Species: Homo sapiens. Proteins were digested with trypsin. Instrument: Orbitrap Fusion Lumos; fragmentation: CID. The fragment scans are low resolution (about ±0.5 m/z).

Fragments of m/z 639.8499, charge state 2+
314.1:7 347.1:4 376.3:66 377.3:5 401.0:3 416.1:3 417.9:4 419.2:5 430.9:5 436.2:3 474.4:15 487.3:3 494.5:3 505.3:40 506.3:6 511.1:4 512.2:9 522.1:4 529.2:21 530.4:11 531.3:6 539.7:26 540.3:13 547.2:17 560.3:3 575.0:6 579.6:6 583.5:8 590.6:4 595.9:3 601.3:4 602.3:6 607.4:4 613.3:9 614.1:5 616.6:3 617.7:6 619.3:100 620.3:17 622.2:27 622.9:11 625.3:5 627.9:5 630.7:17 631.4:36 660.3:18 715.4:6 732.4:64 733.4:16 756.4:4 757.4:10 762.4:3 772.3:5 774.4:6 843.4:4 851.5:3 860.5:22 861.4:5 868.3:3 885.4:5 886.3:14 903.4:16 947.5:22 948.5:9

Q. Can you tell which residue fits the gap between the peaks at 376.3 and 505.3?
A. Difference 129.0, in line with glutamate (E) (residue mass 129.0).

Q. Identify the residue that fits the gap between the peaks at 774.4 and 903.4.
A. Observed difference: 129.0. Matching residue: glutamate (E). Residue mass: 129.0.

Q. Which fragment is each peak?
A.
376.3: y1
505.3: y2
619.3: y3
732.4: y4
860.5: y5
947.5: y6
474.4: y6^2
539.7: y7^2
583.5: y8^2
419.2: b4
547.2: b5
660.3: b6
774.4: b7
903.4: b8
487.3: y2-18
601.3: y3-18
602.3: y3-17
715.4: y4-17
843.4: y5-17
314.1: b3-18
529.2: b5-18
756.4: b7-18
757.4: b7-17
885.4: b8-18
886.3: b8-17
630.7: precursor-18^2
377.3: y1 13C
506.3: y2 13C
620.3: y3 13C
733.4: y4 13C
861.4: y5 13C
948.5: y6 13C

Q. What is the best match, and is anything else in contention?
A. {"LSMSQLNEK[TMT6plex]": "very high"}

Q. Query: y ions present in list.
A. y1, y2, y3, y4, y5, y6, y7 and y8.